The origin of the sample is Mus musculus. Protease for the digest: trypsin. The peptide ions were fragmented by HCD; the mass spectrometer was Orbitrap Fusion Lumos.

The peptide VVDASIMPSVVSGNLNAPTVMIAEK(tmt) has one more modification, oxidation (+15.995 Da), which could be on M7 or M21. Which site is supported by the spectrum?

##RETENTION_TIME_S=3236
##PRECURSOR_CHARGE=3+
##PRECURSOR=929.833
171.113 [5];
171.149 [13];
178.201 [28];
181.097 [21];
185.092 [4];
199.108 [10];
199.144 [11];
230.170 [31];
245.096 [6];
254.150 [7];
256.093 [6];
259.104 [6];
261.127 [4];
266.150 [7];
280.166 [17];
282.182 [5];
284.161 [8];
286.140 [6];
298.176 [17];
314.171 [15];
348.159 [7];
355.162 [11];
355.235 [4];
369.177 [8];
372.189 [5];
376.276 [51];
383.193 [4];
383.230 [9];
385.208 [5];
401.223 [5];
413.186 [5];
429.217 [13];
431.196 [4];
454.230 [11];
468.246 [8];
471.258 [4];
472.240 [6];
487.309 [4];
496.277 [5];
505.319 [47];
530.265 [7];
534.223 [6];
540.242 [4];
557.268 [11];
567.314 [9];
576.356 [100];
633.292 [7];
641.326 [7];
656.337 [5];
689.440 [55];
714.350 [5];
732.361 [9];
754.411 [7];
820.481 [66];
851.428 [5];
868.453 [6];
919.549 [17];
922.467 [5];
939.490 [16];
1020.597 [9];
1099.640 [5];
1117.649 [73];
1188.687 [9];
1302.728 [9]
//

Evidence: y5 at 820.481, y6 at 919.549 and y8 at 1117.649. Fits M7. Does not fit M21. The modified residue is M7: VVDASIM(ox)PSVVSGNLNAPTVMIAEK(tmt).

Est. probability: 0.99
Peak annotations:
576.356 y3
1117.649 y8
820.481 y5
689.440 y4
376.276 y1
505.319 y2
230.170 tag ion
181.097 PT-H2O internal
919.549 y6
298.176 PTV internal
280.166 y3-NH3(2+)
314.171 b3
171.149 a2
429.217 PTVM internal
454.230 b5-H2O
199.144 b2
199.108 PT internal
1188.687 y9
1020.597 y7
383.230 PSVV internal
1302.728 y10
567.314 b6-H2O
732.361 b7
284.161 PSV internal
266.150 PSV-H2O internal
348.159 SIM(ox) internal
286.140 VDA internal
472.240 b5
259.104 SGN internal
245.096 M(ox)P internal
385.208 b4
171.113 PT-CO internal
714.350 b7-H2O
372.189 SGNL internal
1099.640 y8-H2O
431.196 M(ox)PSV internal
487.309 y2-H2O
185.092 PS internal
261.127 IM(ox) internal